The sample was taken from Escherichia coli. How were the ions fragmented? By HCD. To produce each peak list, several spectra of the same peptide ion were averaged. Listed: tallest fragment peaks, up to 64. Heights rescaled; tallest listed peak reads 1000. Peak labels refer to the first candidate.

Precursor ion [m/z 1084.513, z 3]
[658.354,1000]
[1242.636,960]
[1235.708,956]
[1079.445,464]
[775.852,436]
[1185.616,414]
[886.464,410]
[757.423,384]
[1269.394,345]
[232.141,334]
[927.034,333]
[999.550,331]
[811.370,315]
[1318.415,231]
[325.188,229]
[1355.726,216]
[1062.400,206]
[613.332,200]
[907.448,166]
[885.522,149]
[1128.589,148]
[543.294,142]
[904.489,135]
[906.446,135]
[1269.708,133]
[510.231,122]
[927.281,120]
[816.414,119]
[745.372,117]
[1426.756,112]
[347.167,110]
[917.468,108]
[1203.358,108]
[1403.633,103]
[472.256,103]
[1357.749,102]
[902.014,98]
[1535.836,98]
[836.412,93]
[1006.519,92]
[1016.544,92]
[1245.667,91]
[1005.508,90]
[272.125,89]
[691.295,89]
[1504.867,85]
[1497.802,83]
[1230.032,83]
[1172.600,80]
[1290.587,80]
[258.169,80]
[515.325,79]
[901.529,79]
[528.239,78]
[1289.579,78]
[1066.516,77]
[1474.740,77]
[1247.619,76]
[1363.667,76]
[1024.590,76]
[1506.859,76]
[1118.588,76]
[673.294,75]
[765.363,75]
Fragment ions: y(2) at 232.141; y(3) at 347.167; y(6) at 658.354; y(7) at 757.423; y(8) at 886.464; y(9) at 999.550; y(10) at 1128.589; y(11) at 1185.616; y(12) at 1242.636; y(13) at 1355.726; y(14) at 1426.756; y(15) at 1497.802; y(5)-H2O at 543.294
Peptide: EGNN[+0.9840]LYC[+57.0215]EVPIN[+0.9840]FAMAALGGEIEVPTLDGR
P(correct): 50%
Competing matches: EGN[+0.9840]NLYC[+57.0215]EVPIN[+0.9840]FAMAALGGEIEVPTLDGR (prob. 35%); EGN[+0.9840]N[+0.9840]LYC[+57.0215]EVPINFAMAALGGEIEVPTLDGR (prob. 5%)
Same sequence; the site is what is uncertain.
Organism: Escherichia coli